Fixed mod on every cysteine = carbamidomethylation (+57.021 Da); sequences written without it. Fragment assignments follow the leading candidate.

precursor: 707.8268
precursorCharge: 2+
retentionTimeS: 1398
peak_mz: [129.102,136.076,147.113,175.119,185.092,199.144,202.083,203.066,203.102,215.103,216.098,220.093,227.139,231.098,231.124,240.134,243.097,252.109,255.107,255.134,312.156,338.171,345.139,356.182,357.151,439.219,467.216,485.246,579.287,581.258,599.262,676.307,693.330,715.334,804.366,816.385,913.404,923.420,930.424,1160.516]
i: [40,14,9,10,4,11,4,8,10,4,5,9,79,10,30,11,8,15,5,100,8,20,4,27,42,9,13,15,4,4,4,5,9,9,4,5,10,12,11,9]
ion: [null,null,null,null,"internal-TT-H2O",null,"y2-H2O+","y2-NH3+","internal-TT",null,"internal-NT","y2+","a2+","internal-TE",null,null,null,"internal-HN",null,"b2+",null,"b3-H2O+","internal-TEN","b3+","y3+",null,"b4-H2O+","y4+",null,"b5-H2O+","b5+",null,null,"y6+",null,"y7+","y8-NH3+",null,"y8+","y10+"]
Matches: {"(+26.02)-LDTENTTEKHNS": 0.90}
Calculated monoisotopic mass: 1413.6372 Da; Share of listed intensity explained: 68%; Bonds covered: 8 of 11; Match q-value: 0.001; Protein: Uncharacterized protein (TDE_1586, Q73MC3); Position in protein: 149-160

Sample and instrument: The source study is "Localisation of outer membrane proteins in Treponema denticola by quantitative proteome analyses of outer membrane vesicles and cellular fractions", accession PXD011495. Sample: Treponema denticola ATCC 35405. Label-free proteomics of Treponema denticola outer membrane vesicles and cellular fractions to localise outer membrane proteins and lipoproteins. Whole cell samples are compared with other fractions across replicates. Experimental condition: strain: ATCC 35405. The peptides come from proteins digested with trypsin. Instrument for these spectra: Q Exactive.